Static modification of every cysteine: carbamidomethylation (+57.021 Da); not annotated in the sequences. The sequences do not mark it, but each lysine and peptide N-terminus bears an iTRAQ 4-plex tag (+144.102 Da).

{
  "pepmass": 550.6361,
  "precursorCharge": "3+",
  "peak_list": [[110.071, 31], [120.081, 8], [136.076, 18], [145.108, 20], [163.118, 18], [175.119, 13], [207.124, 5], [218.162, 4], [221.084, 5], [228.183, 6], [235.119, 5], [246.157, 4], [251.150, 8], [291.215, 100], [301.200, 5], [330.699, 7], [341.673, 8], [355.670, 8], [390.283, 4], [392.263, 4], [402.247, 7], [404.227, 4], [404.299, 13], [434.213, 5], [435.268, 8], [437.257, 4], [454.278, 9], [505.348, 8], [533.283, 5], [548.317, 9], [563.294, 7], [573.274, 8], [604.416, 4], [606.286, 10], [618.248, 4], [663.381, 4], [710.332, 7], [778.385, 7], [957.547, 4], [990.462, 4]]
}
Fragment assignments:
- y(1), 291.215
- y(2), 404.299
- y(3), 505.348
- y(4), 604.416
- b(3), 404.227
- b(5), 606.286
- cleaved tag, 145.108
Assignment: STASDNQPTVTIK
ID confidence: high
Alternatives: nothing close
Calculated monoisotopic mass: 1648.8875 Da | Explained intensity: 39% | Cleavages seen: 6 of 12 | Protein's organism: Mus musculus | Termini: one end was not made by the enzyme | Order not fixed by the main ion series: S1-A3, S4-D5, N6-T9

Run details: Derived from Mus musculus. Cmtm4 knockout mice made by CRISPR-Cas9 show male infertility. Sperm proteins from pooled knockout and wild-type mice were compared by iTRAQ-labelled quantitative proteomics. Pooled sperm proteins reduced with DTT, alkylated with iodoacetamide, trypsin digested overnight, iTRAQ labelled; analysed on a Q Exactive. The sample: material: sperm; itraq mix: Cmtm4 knockout and wild type. Cleaved with trypsin. MS used: Q Exactive.